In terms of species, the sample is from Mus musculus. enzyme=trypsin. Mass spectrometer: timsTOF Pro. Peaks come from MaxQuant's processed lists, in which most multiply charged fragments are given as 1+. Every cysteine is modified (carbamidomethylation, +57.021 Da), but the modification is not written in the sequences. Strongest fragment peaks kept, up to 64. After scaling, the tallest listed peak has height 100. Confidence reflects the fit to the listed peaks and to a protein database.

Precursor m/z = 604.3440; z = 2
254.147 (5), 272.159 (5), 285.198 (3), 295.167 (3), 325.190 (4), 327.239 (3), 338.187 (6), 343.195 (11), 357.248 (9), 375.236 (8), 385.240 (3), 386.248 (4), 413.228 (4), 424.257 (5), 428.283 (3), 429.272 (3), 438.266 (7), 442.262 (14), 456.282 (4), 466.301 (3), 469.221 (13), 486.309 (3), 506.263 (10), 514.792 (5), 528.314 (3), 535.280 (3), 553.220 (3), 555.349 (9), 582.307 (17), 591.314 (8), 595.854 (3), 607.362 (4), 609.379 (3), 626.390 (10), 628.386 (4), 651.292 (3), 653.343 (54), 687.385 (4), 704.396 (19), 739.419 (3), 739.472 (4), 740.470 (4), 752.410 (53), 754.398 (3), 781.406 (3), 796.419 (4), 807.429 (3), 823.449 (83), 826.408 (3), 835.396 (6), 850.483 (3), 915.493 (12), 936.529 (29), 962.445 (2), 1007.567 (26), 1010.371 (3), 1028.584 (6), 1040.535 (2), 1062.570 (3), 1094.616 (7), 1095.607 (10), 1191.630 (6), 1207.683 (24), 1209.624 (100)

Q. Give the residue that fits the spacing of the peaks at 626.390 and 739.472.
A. The residue mass of leucine or isoleucine (L/I) is 113.084, which matches the gap of 113.082.

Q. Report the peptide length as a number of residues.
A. 11 residues.

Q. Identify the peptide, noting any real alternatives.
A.
1. ISALAVALMYR, probability 99%

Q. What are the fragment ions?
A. b3-H2O (254.147), b3 (272.159), y2 (338.187), internal-SALA (343.195), a4 (357.248), b4 (385.240), b5-H2O (438.266), b5 (456.282), y3 (469.221), b6 (555.349), y4 (582.307), b7 (626.390), y5 (653.343), b8 (739.472), y6 (752.410), y7 (823.449), y8 (936.529), y9 (1007.567), y10 (1094.616), parent (1207.683)

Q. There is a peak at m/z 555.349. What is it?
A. The signal at m/z 555.349 corresponds to b6, namely the first 6 residues (ISALAV), charge 1+.

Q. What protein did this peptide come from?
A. Cytochrome b5 (Cyb5a, P56395), residues 118 to 128.

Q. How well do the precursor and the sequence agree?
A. The computed m/z is 604.3470; the error is therefore -5.0 ppm.